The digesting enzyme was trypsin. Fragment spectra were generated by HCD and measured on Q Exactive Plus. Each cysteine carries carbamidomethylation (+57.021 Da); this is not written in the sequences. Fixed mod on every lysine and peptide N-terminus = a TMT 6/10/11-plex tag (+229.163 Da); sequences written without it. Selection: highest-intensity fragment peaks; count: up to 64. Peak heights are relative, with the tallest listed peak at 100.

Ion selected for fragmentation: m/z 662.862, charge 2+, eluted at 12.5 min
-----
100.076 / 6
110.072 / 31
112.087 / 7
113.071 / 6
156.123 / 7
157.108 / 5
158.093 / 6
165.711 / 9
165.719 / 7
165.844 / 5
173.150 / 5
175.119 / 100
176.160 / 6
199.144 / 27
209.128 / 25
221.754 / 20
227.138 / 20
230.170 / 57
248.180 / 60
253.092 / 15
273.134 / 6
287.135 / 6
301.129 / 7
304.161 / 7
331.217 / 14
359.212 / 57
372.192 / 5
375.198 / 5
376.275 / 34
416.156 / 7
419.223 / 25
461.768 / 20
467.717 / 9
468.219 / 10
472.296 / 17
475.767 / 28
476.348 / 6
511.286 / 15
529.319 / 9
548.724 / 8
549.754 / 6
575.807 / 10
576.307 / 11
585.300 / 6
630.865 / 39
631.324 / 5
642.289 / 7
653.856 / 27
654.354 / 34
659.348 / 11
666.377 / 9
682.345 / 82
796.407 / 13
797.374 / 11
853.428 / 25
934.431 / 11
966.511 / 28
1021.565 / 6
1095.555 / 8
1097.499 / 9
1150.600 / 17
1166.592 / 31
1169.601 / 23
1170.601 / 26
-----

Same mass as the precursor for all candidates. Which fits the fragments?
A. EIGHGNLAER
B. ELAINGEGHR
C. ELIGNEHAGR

Option A. b and y ions matched: 17 for A, 7 for B and 7 for C.

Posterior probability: 99%
Peak annotations: 175.12: y1 | 230.17: cleaved tag | 359.21: b1 | 654.35: prec-NH3++ | 110.07: Imm-H | 966.51: y9 | 475.77: b7++ | 653.86: prec-H2O++ | 419.22: b6++ | 853.43: y8 | 1150.60: b9 | 472.30: b2 | 511.29: b8++ | 331.22: a1 | 796.41: y7 | 576.31: b9++ isotope | 659.35: y6 | 575.81: b9++ | 666.38: b4 | 529.32: b3 | 112.09: Imm-R-NH3 | 304.16: y2 | 158.09: y1-NH3 | 585.30: y5-NH3 | 1021.57: b8 | 287.14: y2-NH3 | 375.20: y3 | 157.11: y1-H2O